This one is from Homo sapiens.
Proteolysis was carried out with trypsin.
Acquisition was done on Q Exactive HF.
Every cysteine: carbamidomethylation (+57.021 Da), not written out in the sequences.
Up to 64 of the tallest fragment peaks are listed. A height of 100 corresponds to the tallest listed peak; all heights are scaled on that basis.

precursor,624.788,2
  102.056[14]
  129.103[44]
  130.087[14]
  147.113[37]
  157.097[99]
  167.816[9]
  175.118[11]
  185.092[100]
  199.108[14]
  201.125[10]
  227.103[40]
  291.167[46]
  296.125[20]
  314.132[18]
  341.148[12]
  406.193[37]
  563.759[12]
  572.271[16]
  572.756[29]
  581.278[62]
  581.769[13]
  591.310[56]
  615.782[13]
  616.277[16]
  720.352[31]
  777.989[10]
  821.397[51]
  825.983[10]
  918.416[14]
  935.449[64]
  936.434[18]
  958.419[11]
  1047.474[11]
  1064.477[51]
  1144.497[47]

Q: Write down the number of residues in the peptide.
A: Peptide length = 12 residues.

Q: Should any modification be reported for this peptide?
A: No, nothing to report.

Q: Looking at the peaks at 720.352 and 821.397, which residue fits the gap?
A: Observed difference: 101.045. Matching residue: threonine (T). Residue mass: 101.048.

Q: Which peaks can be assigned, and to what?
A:
  147.11 y1 +K
  291.17 y3 +GS
  406.19 y4 +D
  591.31 y6 +GK
  720.35 y7 +E
  821.40 y8 +T
  935.45 y9 +N
  1064.48 y10 +E
  581.28 y11²⁺ +P
  185.09 b2 +SP
  314.13 b3 +E
  958.42 b9
  129.10 y1-H2O
  130.09 y1-NH3
  918.42 y9-NH3
  1047.47 y10-NH3
  1144.50 y11-NH3
  572.27 y11-H2O²⁺
  572.76 y11-NH3²⁺
  296.13 b3-H2O
  157.10 a2
  615.78 prec-H2O²⁺
  616.28 prec-NH3²⁺
  199.11 int. PE-CO
  227.10 int. PE
  341.15 int. PEN
  102.06 immonium E

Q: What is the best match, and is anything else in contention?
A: SPENTEGKDGSK
Conf.: almost certain
Could also be: none

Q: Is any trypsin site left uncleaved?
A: Yes: after K8 (1 in all).

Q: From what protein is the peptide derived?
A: High mobility group nucleosome-binding domain-containing protein 3 (HMGN3, Q15651), residues 6 to 17.